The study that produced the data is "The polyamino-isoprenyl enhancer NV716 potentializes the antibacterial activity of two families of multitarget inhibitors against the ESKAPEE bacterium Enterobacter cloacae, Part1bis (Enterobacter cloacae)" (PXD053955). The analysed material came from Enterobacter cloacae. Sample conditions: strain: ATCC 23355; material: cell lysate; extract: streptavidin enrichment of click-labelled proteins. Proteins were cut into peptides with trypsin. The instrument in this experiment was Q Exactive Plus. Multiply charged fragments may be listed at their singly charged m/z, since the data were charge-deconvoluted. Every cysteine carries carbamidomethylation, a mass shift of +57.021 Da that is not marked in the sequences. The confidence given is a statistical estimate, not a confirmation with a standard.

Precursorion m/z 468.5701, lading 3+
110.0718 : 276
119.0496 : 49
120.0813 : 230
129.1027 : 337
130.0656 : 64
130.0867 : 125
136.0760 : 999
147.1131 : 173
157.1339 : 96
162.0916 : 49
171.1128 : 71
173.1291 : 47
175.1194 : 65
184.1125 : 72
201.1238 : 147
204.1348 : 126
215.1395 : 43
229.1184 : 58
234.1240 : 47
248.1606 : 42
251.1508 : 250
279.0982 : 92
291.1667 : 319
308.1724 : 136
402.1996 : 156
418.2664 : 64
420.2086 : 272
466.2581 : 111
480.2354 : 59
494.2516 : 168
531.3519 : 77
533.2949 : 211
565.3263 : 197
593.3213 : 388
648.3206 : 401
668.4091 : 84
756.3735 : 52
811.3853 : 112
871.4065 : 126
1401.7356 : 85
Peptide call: LHGWVYDIESGK - confident, 99%
Modifications: none
Chemical formula: C65H94N16O19
Theoretical neutral mass: 1402.6881 Da
Intensity explained: 81%
Bonds covered: 10 of 11
Measured neutral mass: 1402.688 Da
Order taken from the database: L1-H2
Assignments:
- 110.0718: immonium H
- 129.1027: y(1)-H2O
- 130.0867: y(1)-NH3
- 136.0760: immonium Y
- 147.1131: y(1)
- 201.1238: int DI-CO
- 204.1348: y(2)
- 229.1184: int DI
- 251.1508: b(2)
- 279.0982: int YD
- 291.1667: y(3)
- 308.1724: b(3)
- 402.1996: y(4)-H2O
- 420.2086: y(4)
- 466.2581: a(4)
- 480.2354: int HGWV
- 494.2516: b(4)
- 533.2949: y(5)
- 565.3263: a(5)
- 593.3213: b(5)
- 648.3206: y(6)
- 811.3853: y(7)
- 871.4065: b(7)